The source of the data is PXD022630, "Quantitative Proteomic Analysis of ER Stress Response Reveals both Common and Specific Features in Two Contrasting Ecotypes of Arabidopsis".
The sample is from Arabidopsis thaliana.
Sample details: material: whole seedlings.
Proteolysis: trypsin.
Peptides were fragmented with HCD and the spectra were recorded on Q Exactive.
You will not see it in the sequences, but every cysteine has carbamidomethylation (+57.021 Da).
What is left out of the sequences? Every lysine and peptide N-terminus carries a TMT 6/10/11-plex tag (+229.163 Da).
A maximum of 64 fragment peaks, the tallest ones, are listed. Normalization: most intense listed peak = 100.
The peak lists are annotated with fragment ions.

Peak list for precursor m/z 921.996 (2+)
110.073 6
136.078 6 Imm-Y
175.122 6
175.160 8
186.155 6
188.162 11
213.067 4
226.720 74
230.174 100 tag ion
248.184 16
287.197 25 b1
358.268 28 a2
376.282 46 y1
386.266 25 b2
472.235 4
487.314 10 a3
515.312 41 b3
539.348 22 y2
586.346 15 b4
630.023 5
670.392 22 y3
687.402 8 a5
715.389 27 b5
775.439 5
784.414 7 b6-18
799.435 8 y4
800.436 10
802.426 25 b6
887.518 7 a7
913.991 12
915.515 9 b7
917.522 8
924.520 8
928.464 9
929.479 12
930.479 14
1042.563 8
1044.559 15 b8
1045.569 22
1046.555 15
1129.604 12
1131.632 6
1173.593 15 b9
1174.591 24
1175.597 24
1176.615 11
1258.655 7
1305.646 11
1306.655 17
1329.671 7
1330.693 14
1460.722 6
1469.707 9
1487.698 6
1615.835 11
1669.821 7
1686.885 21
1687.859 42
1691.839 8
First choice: GVEAESIEEMYK (secure)
Formula: C75[13C]8H133N15[15N]2O27S | Theoretical neutral mass: 1841.9487 Da | Explained intensity: 48% | Bond coverage: 11 of 11 | Observed mass: 1841.977 Da